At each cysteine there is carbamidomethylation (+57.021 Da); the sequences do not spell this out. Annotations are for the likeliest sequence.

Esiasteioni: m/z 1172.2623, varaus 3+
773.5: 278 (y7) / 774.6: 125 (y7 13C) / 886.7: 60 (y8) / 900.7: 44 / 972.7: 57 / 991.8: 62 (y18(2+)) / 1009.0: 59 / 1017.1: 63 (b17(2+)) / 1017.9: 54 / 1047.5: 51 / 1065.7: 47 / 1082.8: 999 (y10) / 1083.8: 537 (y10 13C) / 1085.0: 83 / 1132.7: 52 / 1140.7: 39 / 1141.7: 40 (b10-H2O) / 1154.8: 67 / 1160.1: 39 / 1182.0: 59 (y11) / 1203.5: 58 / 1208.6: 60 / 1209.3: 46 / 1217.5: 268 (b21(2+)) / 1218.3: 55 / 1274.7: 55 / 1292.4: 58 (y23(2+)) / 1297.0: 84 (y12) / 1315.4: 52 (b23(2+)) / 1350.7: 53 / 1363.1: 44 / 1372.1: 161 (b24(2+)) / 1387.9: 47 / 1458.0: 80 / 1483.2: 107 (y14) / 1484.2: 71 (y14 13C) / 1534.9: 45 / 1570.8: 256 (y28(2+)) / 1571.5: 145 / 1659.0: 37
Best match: M(+15.99)DLPESQDNLNLFKEEIGEDVPVIPVSTITR (fairly confident, 90%)
Modified residues: oxidation on M1 | Precursor error: +2.9 ppm | Matched intensity: 71% | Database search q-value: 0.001 | Protein match: GTPase Obg (obg, A6QHI6) | Location: 284-314 | Organism: Staphylococcus aureus | Residues the ladder does not order: M1-L3, P4-D8, N9-F13, K14-I17, G18-E19, P22-V23, P25-R31

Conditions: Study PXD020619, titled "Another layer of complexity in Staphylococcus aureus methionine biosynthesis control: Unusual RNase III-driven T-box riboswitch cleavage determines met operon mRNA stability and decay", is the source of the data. Sample organism: Staphylococcus aureus subsp. aureus str. Newman. Experimental condition: strain: Newman; material: cells; medium: chemically defined medium without methionine; treatment: methionine addition after methionine deprivation; dose: 10 mM methionine; time: 60 min after methionine addition; method: Orbitrap Elite, label-free. The proteins underwent trypsin digestion. Precursors were fragmented using CID. Expect fragment mass errors of up to 0.5 m/z.